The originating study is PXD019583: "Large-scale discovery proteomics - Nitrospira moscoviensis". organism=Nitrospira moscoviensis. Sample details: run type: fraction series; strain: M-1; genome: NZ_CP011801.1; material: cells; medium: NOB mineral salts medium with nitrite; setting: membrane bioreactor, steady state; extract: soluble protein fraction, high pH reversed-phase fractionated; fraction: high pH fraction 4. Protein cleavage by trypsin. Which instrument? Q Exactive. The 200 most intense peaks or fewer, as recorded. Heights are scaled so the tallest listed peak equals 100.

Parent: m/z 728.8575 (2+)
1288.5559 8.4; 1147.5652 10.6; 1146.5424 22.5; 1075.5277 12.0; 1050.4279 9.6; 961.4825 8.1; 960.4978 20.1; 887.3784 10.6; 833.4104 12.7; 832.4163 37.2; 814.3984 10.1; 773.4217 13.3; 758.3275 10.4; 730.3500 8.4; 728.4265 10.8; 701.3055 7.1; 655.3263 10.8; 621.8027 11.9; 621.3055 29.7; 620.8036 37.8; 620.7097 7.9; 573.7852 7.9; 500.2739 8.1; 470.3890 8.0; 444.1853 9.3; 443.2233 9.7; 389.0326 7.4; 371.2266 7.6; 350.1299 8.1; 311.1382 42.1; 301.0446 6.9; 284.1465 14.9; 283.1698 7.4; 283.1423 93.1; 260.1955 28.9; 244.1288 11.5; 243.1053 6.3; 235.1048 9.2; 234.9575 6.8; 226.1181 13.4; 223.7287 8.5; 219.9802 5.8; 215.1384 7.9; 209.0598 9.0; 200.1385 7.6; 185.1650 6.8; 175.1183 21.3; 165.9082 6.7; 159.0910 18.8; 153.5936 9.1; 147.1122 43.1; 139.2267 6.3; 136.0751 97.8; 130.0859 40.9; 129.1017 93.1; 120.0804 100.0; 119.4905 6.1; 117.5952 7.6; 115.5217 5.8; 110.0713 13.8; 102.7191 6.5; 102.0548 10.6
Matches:
- FYADKGAWEELK | 99%
Mods: none
Elemental formula: C69H97N15O20
From protein: Uncharacterized protein (NITMOv2_4475, A0A0K2GIZ3)
Residues: 87-98
Protein's organism: Nitrospira moscoviensis
Fragment annotation: immonium E 102.0548, immonium F 120.0804, y1-H2O 129.1017, y1-NH3 130.0859, immonium Y 136.0751, y1 147.1122, immonium W 159.0910, int YA 235.1048, int DK 244.1288, y2 260.1955, a2 283.1423, a2 iso1 284.1465, b2 311.1382, int YAD 350.1299, y3-H2O 371.2266, int GAWE 444.1853, y4-H2O 500.2739, y10++ 573.7852, y11++ 655.3263, y7-H2O 814.3984, y7 832.4163, y8 960.4978, y9 1075.5277